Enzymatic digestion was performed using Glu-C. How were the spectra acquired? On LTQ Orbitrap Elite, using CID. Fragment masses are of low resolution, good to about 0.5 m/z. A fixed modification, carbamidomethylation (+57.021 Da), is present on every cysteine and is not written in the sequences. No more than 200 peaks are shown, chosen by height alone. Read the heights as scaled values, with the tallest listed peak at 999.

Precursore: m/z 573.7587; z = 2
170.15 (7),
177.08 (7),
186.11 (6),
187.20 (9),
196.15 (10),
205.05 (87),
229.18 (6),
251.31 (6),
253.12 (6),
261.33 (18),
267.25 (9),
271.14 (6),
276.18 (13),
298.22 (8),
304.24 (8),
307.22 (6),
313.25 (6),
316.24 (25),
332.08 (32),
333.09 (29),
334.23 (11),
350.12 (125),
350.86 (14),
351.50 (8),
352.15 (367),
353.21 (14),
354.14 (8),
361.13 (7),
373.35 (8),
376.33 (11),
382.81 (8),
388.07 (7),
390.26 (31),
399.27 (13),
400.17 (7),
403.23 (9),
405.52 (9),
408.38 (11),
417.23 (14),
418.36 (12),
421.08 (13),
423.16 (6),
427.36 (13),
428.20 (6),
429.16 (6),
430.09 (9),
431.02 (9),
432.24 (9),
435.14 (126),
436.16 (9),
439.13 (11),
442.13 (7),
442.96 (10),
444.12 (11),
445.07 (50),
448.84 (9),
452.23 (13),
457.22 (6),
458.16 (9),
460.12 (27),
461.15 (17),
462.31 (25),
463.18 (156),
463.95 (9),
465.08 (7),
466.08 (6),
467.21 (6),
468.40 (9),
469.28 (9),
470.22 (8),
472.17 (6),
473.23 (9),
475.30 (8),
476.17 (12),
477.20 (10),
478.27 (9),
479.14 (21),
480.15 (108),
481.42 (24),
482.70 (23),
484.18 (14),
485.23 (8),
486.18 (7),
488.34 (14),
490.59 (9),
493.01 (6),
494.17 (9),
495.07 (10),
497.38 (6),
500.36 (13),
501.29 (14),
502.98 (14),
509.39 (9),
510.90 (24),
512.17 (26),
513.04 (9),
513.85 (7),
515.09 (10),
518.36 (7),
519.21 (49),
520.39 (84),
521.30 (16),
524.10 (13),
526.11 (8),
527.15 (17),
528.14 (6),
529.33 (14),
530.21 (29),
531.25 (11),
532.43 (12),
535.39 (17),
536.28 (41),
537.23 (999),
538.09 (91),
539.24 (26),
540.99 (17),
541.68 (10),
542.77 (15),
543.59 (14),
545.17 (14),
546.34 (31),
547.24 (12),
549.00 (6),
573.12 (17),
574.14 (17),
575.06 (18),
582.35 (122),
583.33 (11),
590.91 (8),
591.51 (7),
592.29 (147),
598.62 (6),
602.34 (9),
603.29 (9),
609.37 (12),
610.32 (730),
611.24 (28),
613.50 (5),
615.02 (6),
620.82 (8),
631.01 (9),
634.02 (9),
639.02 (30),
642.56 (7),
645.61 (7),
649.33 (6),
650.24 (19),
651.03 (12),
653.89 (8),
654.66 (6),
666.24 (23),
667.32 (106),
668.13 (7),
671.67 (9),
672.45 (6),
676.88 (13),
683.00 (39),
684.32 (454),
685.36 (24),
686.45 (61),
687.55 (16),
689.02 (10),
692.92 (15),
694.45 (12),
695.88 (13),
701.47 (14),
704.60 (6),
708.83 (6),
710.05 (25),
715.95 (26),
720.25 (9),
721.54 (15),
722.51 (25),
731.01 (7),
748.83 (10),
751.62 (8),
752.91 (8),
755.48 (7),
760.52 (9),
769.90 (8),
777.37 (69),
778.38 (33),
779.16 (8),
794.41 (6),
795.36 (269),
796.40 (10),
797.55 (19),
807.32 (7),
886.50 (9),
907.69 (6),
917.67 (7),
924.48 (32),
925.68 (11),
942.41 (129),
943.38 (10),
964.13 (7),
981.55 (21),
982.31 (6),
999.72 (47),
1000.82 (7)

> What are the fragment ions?
* 205.05 = y2 +GE
* 352.15 = y3 +F
* 480.15 = y4 +Q
* 537.23 = y5 +G
* 684.32 = y6 +F
* 350.12 = b3 +FSD
* 463.18 = b4 +L
* 610.32 = b5 +F
* 667.32 = b6 +G
* 795.36 = b7 +Q
* 942.41 = b8 +F
* 519.21 = y5-H2O
* 666.24 = y6-H2O
* 332.08 = b3-H2O
* 592.29 = b5-H2O
* 777.37 = b7-H2O
* 924.48 = b8-H2O
* 435.14 = a4
* 582.35 = a5
* 353.21 = y3 M+1
* 538.09 = y5 M+1
* 611.24 = b5 M+1
* 668.13 = b6 M+1
* 685.36 = y6 M+1
* 796.40 = b7 M+1
* 925.68 = b8-H2O M+1
* 943.38 = b8 M+1

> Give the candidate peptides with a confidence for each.
FSDLFGQFGE
Reliability: 0.99